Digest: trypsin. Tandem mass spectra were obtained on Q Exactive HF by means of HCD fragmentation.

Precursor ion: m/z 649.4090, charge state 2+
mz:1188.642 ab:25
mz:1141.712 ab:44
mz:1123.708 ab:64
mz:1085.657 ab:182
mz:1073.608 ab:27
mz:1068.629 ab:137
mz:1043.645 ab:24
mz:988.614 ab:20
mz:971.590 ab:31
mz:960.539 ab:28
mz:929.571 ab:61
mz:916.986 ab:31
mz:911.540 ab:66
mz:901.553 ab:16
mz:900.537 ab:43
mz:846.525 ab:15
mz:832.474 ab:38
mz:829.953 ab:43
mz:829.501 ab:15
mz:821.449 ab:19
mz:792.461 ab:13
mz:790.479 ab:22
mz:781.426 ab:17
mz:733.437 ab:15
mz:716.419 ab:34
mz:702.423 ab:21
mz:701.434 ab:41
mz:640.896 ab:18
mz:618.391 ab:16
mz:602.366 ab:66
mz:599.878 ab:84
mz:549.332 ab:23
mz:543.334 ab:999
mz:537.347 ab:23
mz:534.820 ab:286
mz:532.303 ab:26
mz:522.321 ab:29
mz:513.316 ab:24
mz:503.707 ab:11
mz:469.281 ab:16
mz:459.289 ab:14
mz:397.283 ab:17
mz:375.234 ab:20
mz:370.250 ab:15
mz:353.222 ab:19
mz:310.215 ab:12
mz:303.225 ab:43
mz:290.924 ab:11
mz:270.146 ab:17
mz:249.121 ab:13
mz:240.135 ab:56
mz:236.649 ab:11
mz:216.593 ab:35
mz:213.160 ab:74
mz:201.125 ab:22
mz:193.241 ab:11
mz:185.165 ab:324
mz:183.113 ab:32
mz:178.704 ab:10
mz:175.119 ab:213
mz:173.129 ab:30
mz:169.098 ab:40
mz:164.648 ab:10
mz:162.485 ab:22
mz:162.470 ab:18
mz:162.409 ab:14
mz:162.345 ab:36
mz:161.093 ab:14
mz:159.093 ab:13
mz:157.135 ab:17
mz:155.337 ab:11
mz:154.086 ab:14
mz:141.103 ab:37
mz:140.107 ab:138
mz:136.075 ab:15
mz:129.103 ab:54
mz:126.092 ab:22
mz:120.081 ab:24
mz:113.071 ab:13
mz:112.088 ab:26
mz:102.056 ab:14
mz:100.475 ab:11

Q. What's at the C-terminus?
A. Arginine, symbol R.

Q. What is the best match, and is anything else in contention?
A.
  VIPAALK(prop)AFRR 0.90

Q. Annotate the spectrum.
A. {"112.09": "Imm-R-NH3", "120.08": "Imm-F", "141.10": "internal PA-CO", "169.10": "internal PA", "175.12": "y1+", "185.17": "a2+", "213.16": "b2+", "240.14": "internal PAA", "310.22": "b3+", "353.22": "internal IPAA", "459.29": "y7++", "532.30": "y4-NH3+", "534.82": "y9-NH3++", "543.33": "y9++", "549.33": "y4+", "599.88": "y10++", "640.90": "precursor-NH3++", "716.42": "y5-NH3+", "733.44": "y5+", "829.50": "y6-NH3+", "846.53": "y6+", "900.54": "y7-NH3+", "971.59": "y8-NH3+", "988.61": "y8+", "1068.63": "y9-NH3+", "1085.66": "y9+", "1123.71": "b10+"}